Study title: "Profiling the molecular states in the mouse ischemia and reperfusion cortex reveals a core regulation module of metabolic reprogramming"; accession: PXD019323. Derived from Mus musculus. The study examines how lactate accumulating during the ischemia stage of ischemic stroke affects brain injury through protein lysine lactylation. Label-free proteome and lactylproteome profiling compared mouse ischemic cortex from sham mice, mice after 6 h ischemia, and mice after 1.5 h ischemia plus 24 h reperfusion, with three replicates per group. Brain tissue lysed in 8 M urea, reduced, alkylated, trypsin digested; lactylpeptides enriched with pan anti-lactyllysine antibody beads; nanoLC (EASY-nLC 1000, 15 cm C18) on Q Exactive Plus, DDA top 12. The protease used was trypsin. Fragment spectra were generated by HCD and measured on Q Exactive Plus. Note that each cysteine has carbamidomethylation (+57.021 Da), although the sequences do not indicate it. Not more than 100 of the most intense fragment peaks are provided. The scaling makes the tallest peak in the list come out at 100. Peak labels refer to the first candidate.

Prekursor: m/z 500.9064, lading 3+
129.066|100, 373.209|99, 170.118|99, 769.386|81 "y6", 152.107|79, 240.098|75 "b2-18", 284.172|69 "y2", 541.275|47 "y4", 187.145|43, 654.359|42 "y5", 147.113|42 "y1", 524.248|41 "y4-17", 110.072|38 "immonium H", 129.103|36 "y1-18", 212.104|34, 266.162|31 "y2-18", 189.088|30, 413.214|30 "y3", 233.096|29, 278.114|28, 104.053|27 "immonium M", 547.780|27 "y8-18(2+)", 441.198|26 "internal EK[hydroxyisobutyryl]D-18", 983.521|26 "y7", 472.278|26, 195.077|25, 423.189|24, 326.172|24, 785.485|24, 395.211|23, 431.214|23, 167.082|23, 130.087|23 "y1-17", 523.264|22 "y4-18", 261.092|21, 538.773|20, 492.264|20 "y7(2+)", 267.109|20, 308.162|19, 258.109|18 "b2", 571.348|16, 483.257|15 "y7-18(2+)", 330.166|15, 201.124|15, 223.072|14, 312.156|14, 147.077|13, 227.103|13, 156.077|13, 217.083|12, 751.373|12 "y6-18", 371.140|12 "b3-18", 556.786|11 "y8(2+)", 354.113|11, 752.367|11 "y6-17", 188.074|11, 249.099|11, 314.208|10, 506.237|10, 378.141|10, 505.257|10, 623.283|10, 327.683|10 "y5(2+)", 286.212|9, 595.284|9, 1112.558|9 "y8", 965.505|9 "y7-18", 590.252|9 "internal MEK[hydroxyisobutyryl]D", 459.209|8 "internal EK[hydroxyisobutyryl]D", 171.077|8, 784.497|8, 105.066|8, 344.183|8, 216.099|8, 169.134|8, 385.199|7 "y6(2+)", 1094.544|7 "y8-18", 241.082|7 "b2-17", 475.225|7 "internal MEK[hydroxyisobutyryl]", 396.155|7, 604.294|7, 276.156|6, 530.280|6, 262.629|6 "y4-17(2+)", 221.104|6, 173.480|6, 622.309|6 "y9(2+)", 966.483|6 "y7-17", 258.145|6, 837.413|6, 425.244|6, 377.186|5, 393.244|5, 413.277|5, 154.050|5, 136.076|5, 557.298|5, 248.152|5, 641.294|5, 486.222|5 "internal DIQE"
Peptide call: EQMEK[hydroxyisobutyryl]DIQEHK - probable
Modified residues: hydroxyisobutyrylation on K5
Molecular formula: C62H101N17O24S
Calculated mass: 1499.6926 Da
Precursor mass error: +3.2 ppm
Intensity explained: 43%
Bonds covered: 9 of 10
Precursor neutral mass: 1499.697 Da